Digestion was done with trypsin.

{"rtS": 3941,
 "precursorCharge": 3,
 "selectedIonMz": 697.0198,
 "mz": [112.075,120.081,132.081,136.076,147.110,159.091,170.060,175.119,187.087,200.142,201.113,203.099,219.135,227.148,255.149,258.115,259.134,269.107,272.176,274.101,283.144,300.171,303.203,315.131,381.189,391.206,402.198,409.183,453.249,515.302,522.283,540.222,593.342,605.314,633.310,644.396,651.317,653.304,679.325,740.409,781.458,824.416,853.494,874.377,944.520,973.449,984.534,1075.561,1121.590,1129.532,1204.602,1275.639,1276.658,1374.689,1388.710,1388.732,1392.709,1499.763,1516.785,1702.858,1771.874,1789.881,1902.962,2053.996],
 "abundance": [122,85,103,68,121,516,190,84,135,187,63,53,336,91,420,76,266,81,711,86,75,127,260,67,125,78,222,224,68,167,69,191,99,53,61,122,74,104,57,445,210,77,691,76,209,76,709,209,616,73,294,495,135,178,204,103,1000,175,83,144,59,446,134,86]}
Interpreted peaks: y2+ 303.203, y5+ 644.396, y6+ 781.458, y7+ 944.520, y8+ 1075.561, y9+ 1204.602, y10+ 1275.639, y11+ 1388.732, y12+ 1516.785, y14+ 1702.858, y15+ 1789.881, y16+ 1902.962, b2+ 300.171, y12-NH3+ 1499.763, y15-H2O+ 1771.874, a2+ 272.176, int(SGE) 274.101, int(GEQ) 315.131, imm Y 136.076, imm W 159.091
Peptide: WLSGEQLAEMYHELVK(fo)K [90%]
Mods: formylation on K16
Molecular formula: C95H145N23O28S
Explained intensity: 35%
Precursor neutral mass: 2088.038 Da
Residues whose order the peaks leave open: G4-E5, E13-V15, K16-K17